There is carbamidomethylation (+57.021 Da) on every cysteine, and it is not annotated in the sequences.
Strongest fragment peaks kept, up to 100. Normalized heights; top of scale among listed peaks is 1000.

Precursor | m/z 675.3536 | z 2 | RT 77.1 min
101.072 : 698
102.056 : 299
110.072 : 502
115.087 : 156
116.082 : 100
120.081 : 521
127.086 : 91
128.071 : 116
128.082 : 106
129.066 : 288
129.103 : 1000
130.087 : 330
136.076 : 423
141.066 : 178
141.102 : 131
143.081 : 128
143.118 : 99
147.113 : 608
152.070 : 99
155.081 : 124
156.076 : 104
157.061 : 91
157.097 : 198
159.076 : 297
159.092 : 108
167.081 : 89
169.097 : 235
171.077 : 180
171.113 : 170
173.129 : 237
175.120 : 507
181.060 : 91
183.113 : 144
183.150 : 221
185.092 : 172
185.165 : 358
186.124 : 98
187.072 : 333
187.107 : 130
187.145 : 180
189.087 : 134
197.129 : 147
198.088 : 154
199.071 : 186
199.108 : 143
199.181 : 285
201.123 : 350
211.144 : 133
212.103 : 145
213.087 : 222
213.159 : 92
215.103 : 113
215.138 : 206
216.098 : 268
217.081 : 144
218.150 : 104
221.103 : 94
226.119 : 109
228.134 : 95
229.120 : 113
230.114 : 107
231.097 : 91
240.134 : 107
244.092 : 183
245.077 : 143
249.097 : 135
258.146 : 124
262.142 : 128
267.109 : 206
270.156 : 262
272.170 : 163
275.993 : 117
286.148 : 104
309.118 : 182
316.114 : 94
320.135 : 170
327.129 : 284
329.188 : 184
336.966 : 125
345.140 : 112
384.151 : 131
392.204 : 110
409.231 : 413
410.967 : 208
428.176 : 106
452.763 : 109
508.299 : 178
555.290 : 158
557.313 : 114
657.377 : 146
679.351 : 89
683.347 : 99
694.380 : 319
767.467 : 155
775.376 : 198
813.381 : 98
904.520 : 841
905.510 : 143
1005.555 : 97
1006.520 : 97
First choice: ESQTPIWVPRH
How sure: 0.99
Elemental formula: C61H92N18O17
Calculated mass: 1348.6888 Da
Error: +2.9 ppm
Matched intensity: 24%
Source protein: Disks large homolog 1 (dlg-1, G5ECY0)
Protein positions: 957-967
Observed mass: 1348.693 Da
Order not fixed by the main ion series: E1-S2, P5-I6, P9-R10
What each peak is: {"imm Q": 101.072, "a1": 102.056, "imm H": 110.072, "y1": 156.076, "imm W": 159.092, "a2": 189.087, "b2-H2O": 199.071, "b2": 217.081, "b3-H2O": 327.129, "b3": 345.140, "y3-NH3": 392.204, "y3": 409.231, "b4-H2O": 428.176, "y7^2": 452.763, "y4": 508.299, "y5": 694.380, "y7": 904.520, "y8": 1005.555}

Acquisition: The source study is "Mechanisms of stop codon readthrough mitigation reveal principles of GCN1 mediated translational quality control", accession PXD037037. Species listed for the study: Caenorhabditis elegans and Homo sapiens. The proteins had been digested by trypsin. Fragmentation: HCD; instrument: Q Exactive HF.